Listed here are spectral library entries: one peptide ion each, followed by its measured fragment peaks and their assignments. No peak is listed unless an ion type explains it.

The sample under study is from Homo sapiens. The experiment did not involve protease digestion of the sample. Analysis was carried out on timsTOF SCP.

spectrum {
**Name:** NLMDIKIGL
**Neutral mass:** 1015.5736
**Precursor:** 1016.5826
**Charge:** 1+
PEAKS
Peak: 357.218 / 8 "internal DIK"
Peak: 359.176 / 20 "b3+"
Peak: 360.166 / 3 "internal LMD"
Peak: 430.306 / 28 "y4+"
Peak: 456.195 / 11 "b4-H2O+"
Peak: 457.175 / 16 "b4-NH3+"
Peak: 470.295 / 4 "internal DIKI"
Peak: 474.205 / 100 "b4+"
Peak: 543.384 / 16 "y5+"
Peak: 559.291 / 30 "a5+"
Peak: 570.258 / 19 "b5-NH3+"
Peak: 587.288 / 41 "b5+"
Peak: 658.428 / 7 "y6+"
Peak: 715.379 / 19 "b6+"
Peak: 789.457 / 8 "y7+"
Peak: 800.469 / 6 "a7+"
Peak: 828.464 / 75 "b7+"
Peak: 885.499 / 12 "b8+"
Peak: 999.556 / 3 "p-NH3+"
}
Est. probability: 90%
Other possibilities: NIMDIKIGL, 5%

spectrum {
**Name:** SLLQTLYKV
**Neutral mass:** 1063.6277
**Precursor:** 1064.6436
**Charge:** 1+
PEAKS
Peak: 314.211 / 13 "b3+"
Peak: 343.201 / 17 "internal LQT"
Peak: 378.210 / 16 "internal TLY"
Peak: 409.248 / 18 "y3+"
Peak: 414.276 / 13 "a4+"
Peak: 442.268 / 43 "b4+"
Peak: 506.266 / 12 "internal QTLY"
Peak: 522.328 / 36 "y4+"
Peak: 525.304 / 100 "b5-H2O+"
Peak: 543.317 / 85 "b5+"
Peak: 623.378 / 61 "y5+"
Peak: 628.404 / 30 "a6+"
Peak: 638.389 / 86 "b6-H2O+"
Peak: 656.399 / 98 "b6+"
Peak: 734.405 / 14 "y6-NH3+"
Peak: 751.436 / 16 "y6+"
Peak: 801.458 / 9 "b7-H2O+"
Peak: 802.446 / 11 "b7-NH3+"
Peak: 819.459 / 27 "b7+"
Peak: 864.528 / 20 "y7+"
Peak: 947.569 / 10 "b8+"
Peak: 1046.640 / 11 "p-H2O+"
Peak: 1047.635 / 26 "p-NH3+"
}
Est. probability: 99%

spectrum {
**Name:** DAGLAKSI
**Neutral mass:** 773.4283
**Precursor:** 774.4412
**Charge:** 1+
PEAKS
Peak: 244.096 / 18 "b3+"
Peak: 329.185 / 19 "a4+"
Peak: 339.170 / 4 "b4-H2O+"
Peak: 347.231 / 34 "y3+"
Peak: 357.179 / 51 "b4+"
Peak: 400.221 / 16 "a5+"
Peak: 410.206 / 13 "b5-H2O+"
Peak: 418.268 / 37 "y4+"
Peak: 428.218 / 84 "b5+"
Peak: 531.354 / 12 "y5+"
Peak: 538.300 / 10 "b6-H2O+"
Peak: 556.310 / 34 "b6+"
Peak: 588.373 / 24 "y6+"
Peak: 625.334 / 6 "b7-H2O+"
Peak: 643.342 / 100 "b7+"
Peak: 659.412 / 27 "y7+"
Peak: 756.440 / 30 "p-H2O+"
Peak: 757.424 / 8 "p-NH3+"
}
Est. probability: 95%